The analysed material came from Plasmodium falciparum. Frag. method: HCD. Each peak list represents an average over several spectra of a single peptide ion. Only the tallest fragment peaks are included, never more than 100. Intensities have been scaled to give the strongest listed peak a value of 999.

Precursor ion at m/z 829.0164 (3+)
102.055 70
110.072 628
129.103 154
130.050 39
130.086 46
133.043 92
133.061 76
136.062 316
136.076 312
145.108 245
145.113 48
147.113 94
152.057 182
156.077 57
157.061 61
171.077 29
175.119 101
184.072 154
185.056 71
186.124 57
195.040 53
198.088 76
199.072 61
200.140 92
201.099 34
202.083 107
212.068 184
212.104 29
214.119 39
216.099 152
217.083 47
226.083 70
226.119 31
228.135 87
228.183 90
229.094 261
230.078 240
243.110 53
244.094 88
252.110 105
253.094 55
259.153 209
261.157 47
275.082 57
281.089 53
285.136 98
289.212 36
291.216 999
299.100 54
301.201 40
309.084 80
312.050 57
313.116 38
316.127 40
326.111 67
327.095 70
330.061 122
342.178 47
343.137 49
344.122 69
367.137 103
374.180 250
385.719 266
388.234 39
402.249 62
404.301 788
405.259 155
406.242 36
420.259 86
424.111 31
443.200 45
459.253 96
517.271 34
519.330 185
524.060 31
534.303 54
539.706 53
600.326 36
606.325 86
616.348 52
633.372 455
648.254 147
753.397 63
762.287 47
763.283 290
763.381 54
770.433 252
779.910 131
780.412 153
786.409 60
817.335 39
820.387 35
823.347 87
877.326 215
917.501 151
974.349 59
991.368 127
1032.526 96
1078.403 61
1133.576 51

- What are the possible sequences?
  [iTRAQ4plex]-NDC[Carbamidomethyl]NDNNSC[Carbamidomethyl]NTDFHNDIK[iTRAQ4plex] [high, 99%]

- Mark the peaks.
  m/z 291.216: y1
m/z 404.301: y2
m/z 519.330: y3
m/z 633.372: y4
m/z 770.433: y5
m/z 385.719: y5^2
m/z 917.501: y6
m/z 459.253: y6^2
m/z 1032.526: y7
m/z 1133.576: y8
m/z 259.153: b1
m/z 374.180: b2
m/z 648.254: b4
m/z 763.283: b5
m/z 877.326: b6
m/z 991.368: b7
m/z 1078.403: b8
m/z 616.348: y4-NH3
m/z 753.397: y5-NH3
m/z 974.349: b7-NH3
m/z 823.347: precursor-NH3^3
m/z 184.072: NS-H2O internal
m/z 198.088: NT-H2O internal
m/z 199.072: TD-H2O internal
m/z 201.099: NN-CO internal
m/z 202.083: NS internal
m/z 216.099: NT internal
m/z 217.083: TD internal
m/z 229.094: NN internal
m/z 230.078: ND internal
m/z 252.110: HN internal
m/z 275.082: C[Carbamidomethyl]N internal
m/z 285.136: FH internal
m/z 316.127: NNS internal
m/z 344.122: NDN internal
m/z 367.137: HND internal
m/z 110.072: Imm-H
m/z 133.043: Imm-C(cam)
m/z 145.108: tag ion